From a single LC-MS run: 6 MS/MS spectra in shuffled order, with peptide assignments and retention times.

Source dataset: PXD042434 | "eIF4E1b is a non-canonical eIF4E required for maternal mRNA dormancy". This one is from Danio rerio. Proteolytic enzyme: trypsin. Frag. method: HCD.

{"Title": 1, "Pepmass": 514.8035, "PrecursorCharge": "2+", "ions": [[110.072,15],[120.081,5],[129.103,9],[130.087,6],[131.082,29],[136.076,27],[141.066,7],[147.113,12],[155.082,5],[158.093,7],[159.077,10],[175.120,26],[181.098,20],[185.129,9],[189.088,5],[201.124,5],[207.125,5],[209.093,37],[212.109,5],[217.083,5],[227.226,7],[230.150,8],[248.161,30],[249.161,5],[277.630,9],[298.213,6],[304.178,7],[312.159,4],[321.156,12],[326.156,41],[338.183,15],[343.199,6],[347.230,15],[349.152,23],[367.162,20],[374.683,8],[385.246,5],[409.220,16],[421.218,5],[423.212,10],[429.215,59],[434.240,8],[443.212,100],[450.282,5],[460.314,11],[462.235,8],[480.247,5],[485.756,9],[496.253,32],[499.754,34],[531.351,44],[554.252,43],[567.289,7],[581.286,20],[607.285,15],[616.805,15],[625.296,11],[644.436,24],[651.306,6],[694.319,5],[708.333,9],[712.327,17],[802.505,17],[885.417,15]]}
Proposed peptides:
* EPGTIALVTK (0.99)
Marked peaks: y1 (147.113), y2 (248.161), y3 (347.230), y4 (460.314), y5 (531.351), y6 (644.436), y8 (802.505), y9++ (450.282), y1-H2O (129.103), y1-NH3 (130.087), y2-H2O (230.150), b2-H2O (209.093), b4-H2O (367.162), b5-H2O (480.247), internal-IAL (298.213), internal-GTIA (343.199), internal-ALVT (385.246)
Probable second peptide in the scan: RHEMPPHIYAISESAYR [z=4] - y1 (175.120), y2 (338.183), y3 (409.220), b3 (423.212), y4 (496.253), b4 (554.252), y5 (625.296), b5 (651.306), y6 (712.327), b7 (885.417)
tR = 49.9 min

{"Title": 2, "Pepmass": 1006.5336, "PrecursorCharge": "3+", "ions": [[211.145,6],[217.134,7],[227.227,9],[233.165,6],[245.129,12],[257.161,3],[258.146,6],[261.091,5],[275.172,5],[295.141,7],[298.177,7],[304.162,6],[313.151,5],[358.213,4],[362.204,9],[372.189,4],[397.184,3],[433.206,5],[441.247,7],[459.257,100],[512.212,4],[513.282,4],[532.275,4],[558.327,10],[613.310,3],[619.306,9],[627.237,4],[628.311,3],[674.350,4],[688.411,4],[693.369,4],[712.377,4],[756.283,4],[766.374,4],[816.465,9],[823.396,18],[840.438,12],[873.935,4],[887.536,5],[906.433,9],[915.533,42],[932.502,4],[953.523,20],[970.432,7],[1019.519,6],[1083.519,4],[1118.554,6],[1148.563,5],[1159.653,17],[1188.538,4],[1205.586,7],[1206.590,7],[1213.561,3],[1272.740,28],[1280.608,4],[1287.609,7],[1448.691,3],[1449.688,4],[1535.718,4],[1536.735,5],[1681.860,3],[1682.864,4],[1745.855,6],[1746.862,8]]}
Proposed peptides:
* KIGFEIGAVPFIPISGWSGENM(ox)IVPSQK (0.99)
Marked peaks: y2 (275.172), y3 (362.204), y4 (459.257), y5 (558.327), y10 (1118.554), y11 (1205.586), y13 (1448.691), y14 (1535.718), y16 (1745.855), b6 (688.411), b8 (816.465), b9 (915.533), b11 (1159.653), b12 (1272.740), y2-H2O (257.161), y2-NH3 (258.146), y4-H2O (441.247), y16-CH4SO (1681.860), a9 (887.536), internal-IP (211.145), internal-PF-CO (217.134), internal-PF (245.129), internal-PSQ-H2O (295.141), internal-PIS (298.177), internal-PSQ (313.151), internal-PFI (358.213), internal-PISGWS (628.311), y11 isotope (1206.590), y13 isotope (1449.688), y16-CH4SO isotope (1682.864), y16 isotope (1746.862)
Probable second peptide in the scan: FLSAGHVQIPGNQDDEMYDETMEAMEIM(ox)GFSVEER [z=4] - y2 (304.162), y3 (433.206), y4 (532.275), b6 (613.310), y5 (619.306), b7 (712.377), y6 (766.374), y7 (823.396), b8 (840.438), b9 (953.523), y8 (970.432), y9 (1083.519)
tR = 116.6 min

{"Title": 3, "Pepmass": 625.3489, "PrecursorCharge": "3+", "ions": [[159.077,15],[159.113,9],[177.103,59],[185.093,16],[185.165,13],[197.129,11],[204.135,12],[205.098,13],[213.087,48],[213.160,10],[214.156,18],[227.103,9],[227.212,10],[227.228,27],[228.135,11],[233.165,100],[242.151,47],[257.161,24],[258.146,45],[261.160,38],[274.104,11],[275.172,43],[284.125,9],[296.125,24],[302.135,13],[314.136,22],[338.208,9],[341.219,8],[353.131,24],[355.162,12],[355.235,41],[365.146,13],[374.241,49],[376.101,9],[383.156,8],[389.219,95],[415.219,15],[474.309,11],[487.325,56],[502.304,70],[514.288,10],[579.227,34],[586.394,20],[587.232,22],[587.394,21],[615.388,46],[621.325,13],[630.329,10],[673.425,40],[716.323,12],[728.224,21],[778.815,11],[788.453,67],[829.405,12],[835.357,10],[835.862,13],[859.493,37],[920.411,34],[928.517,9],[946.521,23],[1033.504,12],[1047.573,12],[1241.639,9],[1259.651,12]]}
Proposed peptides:
* FIQLLPDTSADSVLVQK (0.99)
Marked peaks: y2 (275.172), y3 (374.241), y4 (487.325), y5 (586.394), y6 (673.425), y7 (788.453), y8 (859.493), y9 (946.521), y10 (1047.573), y12 (1259.651), y12++ (630.329), b2 (261.160), b3 (389.219), b4 (502.304), b5 (615.388), b8 (928.517), y2-H2O (257.161), y2-NH3 (258.146), y12-H2O (1241.639), y12-H2O++ (621.325), a2 (233.165), a4 (474.309), a5 (587.394), internal-SA (159.077), internal-PD-CO (185.093), internal-VL-CO (185.165), internal-PD (213.087), internal-VL (213.160), internal-IQ-CO (214.156), internal-VQ (228.135), internal-IQ (242.151), internal-SAD (274.104), internal-DSV-H2O (284.125), internal-PDT-H2O (296.125), internal-DSV (302.135), internal-PDT (314.136), internal-LVQ (341.219), internal-IQL (355.235), internal-DSVL (415.219), internal-PDTSAD (587.232)
tR = 100.4 min

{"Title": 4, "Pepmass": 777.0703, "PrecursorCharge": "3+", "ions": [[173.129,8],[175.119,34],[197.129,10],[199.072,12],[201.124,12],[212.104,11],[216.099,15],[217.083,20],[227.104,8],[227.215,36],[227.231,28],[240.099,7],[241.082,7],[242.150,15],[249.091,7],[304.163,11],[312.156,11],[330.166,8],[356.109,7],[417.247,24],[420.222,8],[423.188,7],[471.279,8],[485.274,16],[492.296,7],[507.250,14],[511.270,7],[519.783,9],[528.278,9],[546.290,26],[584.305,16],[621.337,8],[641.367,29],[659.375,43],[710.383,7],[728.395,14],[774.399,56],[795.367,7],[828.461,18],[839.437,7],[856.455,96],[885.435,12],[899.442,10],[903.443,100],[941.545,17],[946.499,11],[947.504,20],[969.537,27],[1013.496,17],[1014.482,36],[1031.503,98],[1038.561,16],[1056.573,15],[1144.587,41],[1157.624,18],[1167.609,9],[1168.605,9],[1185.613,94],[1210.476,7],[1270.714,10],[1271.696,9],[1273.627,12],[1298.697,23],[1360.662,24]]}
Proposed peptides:
* IRELESQLSELQEDLELER (0.99)
Marked peaks: y1 (175.119), y2 (304.163), y3 (417.247), y4 (546.290), y5 (659.375), y6 (774.399), y7 (903.443), y8 (1031.503), y9 (1144.587), y10 (1273.627), y11 (1360.662), b5 (641.367), b6 (728.395), b7 (856.455), b8 (969.537), b8++ (485.274), b9 (1056.573), b10 (1185.613), b11 (1298.697), y4-H2O (528.278), y7-H2O (885.435), y8-H2O (1013.496), y8-NH3 (1014.482), y8-H2O++ (507.250), b6-H2O (710.383), b7-NH3++ (420.222), b9-H2O (1038.561), b9-H2O++ (519.783), b10-H2O (1167.609), b10-H2O++ (584.305), a7 (828.461), a8 (941.545), a10 (1157.624), internal-LS-CO (173.129), internal-ES-H2O (199.072), internal-LS (201.124), internal-SQ (216.099), internal-ES (217.083), internal-QL (242.150), internal-LES-H2O (312.156), internal-LES (330.166), b10-H2O isotope (1168.605)
tR = 111.8 min

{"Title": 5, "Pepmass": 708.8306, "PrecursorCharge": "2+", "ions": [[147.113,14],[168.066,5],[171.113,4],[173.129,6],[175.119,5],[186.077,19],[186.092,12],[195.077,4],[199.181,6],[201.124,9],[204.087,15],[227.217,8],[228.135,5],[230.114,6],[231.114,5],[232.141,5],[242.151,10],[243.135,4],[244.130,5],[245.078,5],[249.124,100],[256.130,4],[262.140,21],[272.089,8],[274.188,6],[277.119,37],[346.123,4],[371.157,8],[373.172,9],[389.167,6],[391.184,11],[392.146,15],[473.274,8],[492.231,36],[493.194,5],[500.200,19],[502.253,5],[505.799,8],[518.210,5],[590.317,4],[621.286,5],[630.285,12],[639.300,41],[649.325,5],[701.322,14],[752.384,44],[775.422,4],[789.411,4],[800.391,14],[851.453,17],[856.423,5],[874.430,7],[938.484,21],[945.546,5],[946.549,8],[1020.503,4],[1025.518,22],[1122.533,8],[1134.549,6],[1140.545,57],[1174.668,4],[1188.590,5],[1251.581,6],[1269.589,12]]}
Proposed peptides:
* FEDSSVLFTEDK (0.99)
Marked peaks: y1 (147.113), y2 (262.140), y3 (391.184), y4 (492.231), y5 (639.300), y6 (752.384), y7 (851.453), y8 (938.484), y9 (1025.518), y10 (1140.545), y11 (1269.589), b2 (277.119), b3 (392.146), y2-H2O (244.130), y3-H2O (373.172), y5-H2O (621.286), y10-H2O (1122.533), y11-H2O (1251.581), a2 (249.124), internal-ED (245.078), internal-TED (346.123), internal-DSSV (389.167), internal-FTED (493.194)
tR = 74.4 min

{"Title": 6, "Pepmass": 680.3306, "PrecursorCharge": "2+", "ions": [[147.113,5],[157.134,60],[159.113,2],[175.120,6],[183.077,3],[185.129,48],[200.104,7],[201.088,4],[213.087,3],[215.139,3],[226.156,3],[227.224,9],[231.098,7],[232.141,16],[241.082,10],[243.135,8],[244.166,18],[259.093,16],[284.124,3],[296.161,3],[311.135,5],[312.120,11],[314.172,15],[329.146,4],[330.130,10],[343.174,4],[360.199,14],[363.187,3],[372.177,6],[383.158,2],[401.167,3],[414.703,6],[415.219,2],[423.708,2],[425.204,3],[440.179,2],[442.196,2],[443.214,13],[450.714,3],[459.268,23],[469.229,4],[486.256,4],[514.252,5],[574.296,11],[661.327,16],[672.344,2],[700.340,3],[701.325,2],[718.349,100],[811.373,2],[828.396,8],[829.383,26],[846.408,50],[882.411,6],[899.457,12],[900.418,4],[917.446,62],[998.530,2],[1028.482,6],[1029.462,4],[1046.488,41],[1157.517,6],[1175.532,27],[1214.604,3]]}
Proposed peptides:
* ALEEAQGSDVQGR (0.99)
Marked peaks: y1 (175.120), y2 (232.141), y3 (360.199), y4 (459.268), y5 (574.296), y6 (661.327), y7 (718.349), y8 (846.408), y8++ (423.708), y9 (917.446), y10 (1046.488), y11 (1175.532), b2 (185.129), b3 (314.172), b4 (443.214), b5 (514.252), y3-NH3 (343.174), y7-H2O (700.340), y7-NH3 (701.325), y8-H2O (828.396), y8-NH3 (829.383), y8-H2O++ (414.703), y9-NH3 (900.418), y9-NH3++ (450.714), y10-H2O (1028.482), y10-NH3 (1029.462), y11-H2O (1157.517), b3-H2O (296.161), b4-H2O (425.204), a2 (157.134), a4 (415.219), a5 (486.256), internal-EA-H2O (183.077), internal-AQ (200.104), internal-EA (201.088), internal-LE-CO (215.139), internal-EE-CO (231.098), internal-EE-H2O (241.082), internal-LE (243.135), internal-EE (259.093), internal-EAQ-H2O (311.135), internal-EEA-H2O (312.120), internal-EAQ (329.146), internal-EEA (330.130), internal-LEE (372.177)
tR = 27.6 min